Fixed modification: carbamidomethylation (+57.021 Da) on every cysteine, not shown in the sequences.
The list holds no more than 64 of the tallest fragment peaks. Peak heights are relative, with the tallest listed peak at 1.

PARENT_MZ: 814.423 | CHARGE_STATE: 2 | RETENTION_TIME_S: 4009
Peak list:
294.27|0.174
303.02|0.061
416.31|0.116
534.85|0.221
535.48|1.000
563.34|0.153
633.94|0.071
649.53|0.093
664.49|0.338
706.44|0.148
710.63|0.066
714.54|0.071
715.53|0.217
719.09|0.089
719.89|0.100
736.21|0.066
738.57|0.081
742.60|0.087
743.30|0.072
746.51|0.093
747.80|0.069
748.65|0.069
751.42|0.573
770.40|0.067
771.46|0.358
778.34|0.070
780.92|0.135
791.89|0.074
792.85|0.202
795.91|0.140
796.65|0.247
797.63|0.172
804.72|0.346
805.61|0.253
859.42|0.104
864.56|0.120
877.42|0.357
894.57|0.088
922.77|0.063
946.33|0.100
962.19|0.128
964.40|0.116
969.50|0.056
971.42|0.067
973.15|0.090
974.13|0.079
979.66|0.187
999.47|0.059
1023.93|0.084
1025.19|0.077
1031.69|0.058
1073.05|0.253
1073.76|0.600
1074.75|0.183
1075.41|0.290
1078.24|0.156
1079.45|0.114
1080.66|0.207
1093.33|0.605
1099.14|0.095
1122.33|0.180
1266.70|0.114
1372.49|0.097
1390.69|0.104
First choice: VVYWTDISEPSIGR(+6.02) (99%)
Monoisotopic mass: 1626.8349 Da; Intensity explained: 39%; Taxon: Mus musculus; Observed mass: 1626.831 Da
Marked peaks:
  535.48 y5
  633.94 y11²⁺
  649.53 b5
  664.49 y6
  715.53 y12²⁺
  746.51 b6-H2O
  751.42 y7
  859.42 b7-H2O
  864.56 y8
  877.42 b7
  964.40 b8
  979.66 y9
  1080.66 y10
  1093.33 b9
  1266.70 y11
  1390.69 b12

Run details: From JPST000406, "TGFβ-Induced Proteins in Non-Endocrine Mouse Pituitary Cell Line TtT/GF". Biological source: Mus musculus. Conditions of this sample: strain: TtT/GF; material: cultured cells; silac mix: vehicle (light) and TGFβ (heavy); fraction: fraction 3. Proteins were proteolysed with trypsin. Instrument | LTQ Orbitrap. Fragments were measured at unit resolution, so match them within 0.5 m/z.